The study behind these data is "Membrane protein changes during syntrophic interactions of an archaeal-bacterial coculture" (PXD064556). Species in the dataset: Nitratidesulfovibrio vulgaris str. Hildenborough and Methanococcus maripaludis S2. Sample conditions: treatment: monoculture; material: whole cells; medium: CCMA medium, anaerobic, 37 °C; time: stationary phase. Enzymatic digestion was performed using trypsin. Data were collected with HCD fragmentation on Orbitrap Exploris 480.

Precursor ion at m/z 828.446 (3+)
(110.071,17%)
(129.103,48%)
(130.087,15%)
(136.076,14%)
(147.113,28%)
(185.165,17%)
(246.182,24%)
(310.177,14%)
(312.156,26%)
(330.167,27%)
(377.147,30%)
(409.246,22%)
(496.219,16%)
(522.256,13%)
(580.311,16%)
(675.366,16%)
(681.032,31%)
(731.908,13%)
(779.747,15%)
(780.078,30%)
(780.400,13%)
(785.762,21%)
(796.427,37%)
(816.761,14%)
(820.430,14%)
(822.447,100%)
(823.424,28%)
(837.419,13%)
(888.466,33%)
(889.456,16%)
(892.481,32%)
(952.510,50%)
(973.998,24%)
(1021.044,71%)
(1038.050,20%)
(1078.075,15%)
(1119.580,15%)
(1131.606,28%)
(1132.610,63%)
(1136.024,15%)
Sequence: ESLIHKIERNEIEPEEKYVK
How sure: near certain, 99%
Close rivals: -
PTMs: none
Theoretical neutral mass: 2482.3068 Da
Matched intensity: 62%
Backbone bonds with an ion: 11 of 19
Protein match: Conserved hypothetical archaeal protein (MMP1646, Q6LWR1)
Position in protein: 100-119
Species: Methanococcus maripaludis
Measured neutral mass: 2482.316 Da
Residues the ladder does not order: E1-L3, I7-E11, P14-E16
Interpreted peaks: p-H2O^3 822.45; y16^2 1021.04; y15^2 952.51; y1-H2O 129.10; b13^2 796.43; y14^2 888.47; y7 892.48; y1 147.11; b3 330.17; b3-H2O 312.16; b16^2 974.00; y2 246.18; y3 409.25; b17^2 1038.05; Imm-H 110.07; b11^2 675.37; b5 580.31; y1-NH3 130.09; b18^2 1119.58; Imm-Y 136.08; b12^2 731.91